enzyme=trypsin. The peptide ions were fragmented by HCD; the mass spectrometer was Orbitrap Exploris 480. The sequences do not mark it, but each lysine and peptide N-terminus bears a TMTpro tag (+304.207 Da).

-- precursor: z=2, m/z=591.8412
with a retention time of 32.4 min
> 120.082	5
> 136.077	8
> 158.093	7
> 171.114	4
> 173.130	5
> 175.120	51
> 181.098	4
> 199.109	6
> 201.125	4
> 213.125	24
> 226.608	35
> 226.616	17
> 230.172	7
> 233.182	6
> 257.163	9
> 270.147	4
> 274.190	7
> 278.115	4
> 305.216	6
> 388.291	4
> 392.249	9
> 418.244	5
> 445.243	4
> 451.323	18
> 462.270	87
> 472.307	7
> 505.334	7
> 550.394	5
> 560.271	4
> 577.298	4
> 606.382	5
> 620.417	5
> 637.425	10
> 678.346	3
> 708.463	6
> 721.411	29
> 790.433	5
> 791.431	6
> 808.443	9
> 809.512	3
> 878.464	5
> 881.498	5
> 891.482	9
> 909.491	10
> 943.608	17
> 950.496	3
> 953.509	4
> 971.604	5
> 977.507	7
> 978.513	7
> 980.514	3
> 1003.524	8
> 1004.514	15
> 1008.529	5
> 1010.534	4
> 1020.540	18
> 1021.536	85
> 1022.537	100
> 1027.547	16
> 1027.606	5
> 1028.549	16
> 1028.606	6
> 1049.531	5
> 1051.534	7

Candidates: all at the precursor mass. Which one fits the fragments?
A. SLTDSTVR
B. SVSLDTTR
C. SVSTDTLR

Chosen: A (SLTDSTVR).

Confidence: firm
Peak annotations: 175.120 y1, 274.190 y2, 462.270 y4, 577.298 y5, 678.346 y6, 791.431 y7, 392.249 b1, 505.334 b2, 606.382 b3, 721.411 b4, 808.443 b5, 909.491 b6, 158.093 y1-17, 257.163 y2-17, 445.243 y4-17, 560.271 y5-17, 790.433 b5-18, 891.482 b6-18, 881.498 a6, 305.216 tag ion